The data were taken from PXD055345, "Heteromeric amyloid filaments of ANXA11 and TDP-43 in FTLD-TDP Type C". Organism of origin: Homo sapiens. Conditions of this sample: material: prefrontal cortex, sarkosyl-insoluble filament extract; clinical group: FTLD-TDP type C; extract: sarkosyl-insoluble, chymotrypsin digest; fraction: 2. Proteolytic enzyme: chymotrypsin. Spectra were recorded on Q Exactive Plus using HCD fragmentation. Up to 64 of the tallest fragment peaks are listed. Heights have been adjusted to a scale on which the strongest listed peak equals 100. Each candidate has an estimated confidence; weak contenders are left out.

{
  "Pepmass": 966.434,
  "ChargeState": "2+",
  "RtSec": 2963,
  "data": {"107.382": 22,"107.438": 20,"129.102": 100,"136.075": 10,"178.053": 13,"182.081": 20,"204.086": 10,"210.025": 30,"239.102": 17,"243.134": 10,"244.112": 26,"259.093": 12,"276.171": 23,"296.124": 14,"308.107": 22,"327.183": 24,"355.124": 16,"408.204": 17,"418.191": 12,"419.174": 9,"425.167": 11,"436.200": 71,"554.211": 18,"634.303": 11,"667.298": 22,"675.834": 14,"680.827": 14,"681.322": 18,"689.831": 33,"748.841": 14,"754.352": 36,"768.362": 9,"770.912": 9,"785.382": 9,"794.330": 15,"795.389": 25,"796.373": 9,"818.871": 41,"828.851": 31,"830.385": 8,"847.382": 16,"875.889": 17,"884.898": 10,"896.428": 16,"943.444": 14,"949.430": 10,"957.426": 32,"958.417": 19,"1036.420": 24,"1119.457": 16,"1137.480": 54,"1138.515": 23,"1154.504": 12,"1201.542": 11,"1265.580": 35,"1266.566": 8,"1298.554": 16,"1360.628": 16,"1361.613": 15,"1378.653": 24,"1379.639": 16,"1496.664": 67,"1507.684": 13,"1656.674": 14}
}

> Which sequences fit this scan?
KFC(cam)PTC(cam)GNATKIEEGGY (confidence 99%)

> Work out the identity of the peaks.
136.075 is Y immonium | 182.081 is y1 | 239.102 is y2 | 243.134 is internal IE | 259.093 is internal EE | 276.171 is b2 | 296.124 is y3 | 308.107 is internal FC(cam) | 408.204 is a3 | 418.191 is b3-18 | 419.174 is b3-17 | 425.167 is y4 | 436.200 is b3 | 554.211 is y5 | 634.303 is b5 | 667.298 is y6 | 680.827 is b12-18^2 | 681.322 is b12-17^2 | 689.831 is b12^2 | 748.841 is y14^2 | 754.352 is b13^2 | 794.330 is b6 | 795.389 is y7 | 818.871 is b14^2 | 828.851 is y15^2 | 847.382 is b15^2 | 875.889 is b16^2 | 896.428 is y8 | 957.426 is prec-18^2 | 1036.420 is b9 | 1119.457 is b10-18 | 1137.480 is b10 | 1138.515 is y11 | 1265.580 is b11 | 1298.554 is y12 | 1360.628 is b12-18 | 1361.613 is b12-17 | 1378.653 is b12 | 1496.664 is y14 | 1507.684 is b13 | 1656.674 is y15

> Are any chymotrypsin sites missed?
The number of missed sites is 1: after F2.

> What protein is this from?
NAD-capped RNA hydrolase NUDT12 (NUDT12, Q9BQG2), residues 282 to 298.

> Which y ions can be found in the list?
y1, y2, y3, y4, y5, y6, y7, y8, y11, y12, y14 and y15.